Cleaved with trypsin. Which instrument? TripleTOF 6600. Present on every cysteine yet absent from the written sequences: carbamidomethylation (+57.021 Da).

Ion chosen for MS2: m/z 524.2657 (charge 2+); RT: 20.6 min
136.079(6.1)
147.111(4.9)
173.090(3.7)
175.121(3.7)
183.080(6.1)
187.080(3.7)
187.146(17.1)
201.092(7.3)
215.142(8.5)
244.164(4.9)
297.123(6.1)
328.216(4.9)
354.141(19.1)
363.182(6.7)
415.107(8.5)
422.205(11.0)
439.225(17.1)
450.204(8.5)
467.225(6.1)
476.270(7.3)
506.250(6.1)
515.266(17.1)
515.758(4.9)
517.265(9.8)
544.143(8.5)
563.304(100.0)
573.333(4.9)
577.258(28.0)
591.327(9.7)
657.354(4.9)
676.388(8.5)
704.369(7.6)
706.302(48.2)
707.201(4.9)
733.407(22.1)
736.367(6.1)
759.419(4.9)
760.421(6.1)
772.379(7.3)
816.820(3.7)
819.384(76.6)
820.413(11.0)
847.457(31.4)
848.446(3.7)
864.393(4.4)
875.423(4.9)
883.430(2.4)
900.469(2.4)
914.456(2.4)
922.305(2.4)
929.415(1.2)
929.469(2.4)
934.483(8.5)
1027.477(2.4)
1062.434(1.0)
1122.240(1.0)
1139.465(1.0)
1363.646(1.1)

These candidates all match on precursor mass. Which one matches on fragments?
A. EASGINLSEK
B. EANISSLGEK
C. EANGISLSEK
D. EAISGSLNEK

Candidate C, EANGISLSEK.

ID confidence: 90%
Ion assignments:
- 147.111: y1
- 173.090: a2
- 297.123: b3-H2O
- 354.141: b4-H2O
- 363.182: y3
- 467.225: b5-H2O
- 476.270: y4
- 515.266: precursor-H2O^2+
- 515.758: precursor-NH3^2+
- 563.304: y5
- 676.388: y6
- 733.407: y7
- 772.379: b8
- 847.457: y8
- 883.430: b9-H2O
- 900.469: y9-H2O